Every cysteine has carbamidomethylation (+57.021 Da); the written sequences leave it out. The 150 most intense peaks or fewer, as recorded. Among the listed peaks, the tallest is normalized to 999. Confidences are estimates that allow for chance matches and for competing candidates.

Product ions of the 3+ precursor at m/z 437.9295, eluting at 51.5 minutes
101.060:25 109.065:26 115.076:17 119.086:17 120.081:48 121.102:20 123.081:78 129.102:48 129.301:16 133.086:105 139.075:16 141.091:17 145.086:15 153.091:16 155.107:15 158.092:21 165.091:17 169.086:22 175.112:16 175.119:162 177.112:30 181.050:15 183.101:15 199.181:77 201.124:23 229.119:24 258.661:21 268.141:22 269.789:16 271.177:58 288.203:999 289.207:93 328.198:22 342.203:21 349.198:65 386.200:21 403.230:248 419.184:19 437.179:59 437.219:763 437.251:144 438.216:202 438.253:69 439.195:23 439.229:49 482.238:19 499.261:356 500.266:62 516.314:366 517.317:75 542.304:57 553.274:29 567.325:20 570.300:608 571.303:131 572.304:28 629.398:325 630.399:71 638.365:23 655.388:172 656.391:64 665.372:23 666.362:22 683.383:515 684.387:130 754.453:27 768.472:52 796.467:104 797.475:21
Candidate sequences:
#1 QRVDALLLDLR [99%]
Modifications: none; Chemical formula: C57H102N18O17; Precursor mass error: -0.3 ppm; Share of listed intensity explained: 69%; Bond coverage: 7 of 10; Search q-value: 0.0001
Assigned peaks:
158.092	y1-NH3
175.119	y1
201.124	internal-LD-CO
229.119	internal-LD
258.661	y4^2
268.141	b2-NH3
271.177	y2-NH3
288.203	y2
289.207	y2 isotope
342.203	internal-LLD
386.200	y3-NH3
403.230	y3
482.238	b4-NH3
499.261	b4
500.266	b4 isotope
516.314	y4
517.317	y4 isotope
542.304	a5
553.274	b5-NH3
570.300	b5
571.303	b5 isotope
572.304	b5 2nd isotope
629.398	y5
630.399	y5 isotope
655.388	a6
656.391	p^2
665.372	b6-H2O
666.362	b6-NH3
683.383	b6
684.387	b6 isotope
768.472	a7
796.467	b7
797.475	b7 isotope

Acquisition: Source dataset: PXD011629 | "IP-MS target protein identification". Sample conditions: material: SDS-PAGE gel band of immunoprecipitate; treatment: immunoprecipitation with monoclonal antibody; extract: antibody pull-down, in-gel digest. Enzymatic digestion was performed using trypsin. Ions fragmented via HCD.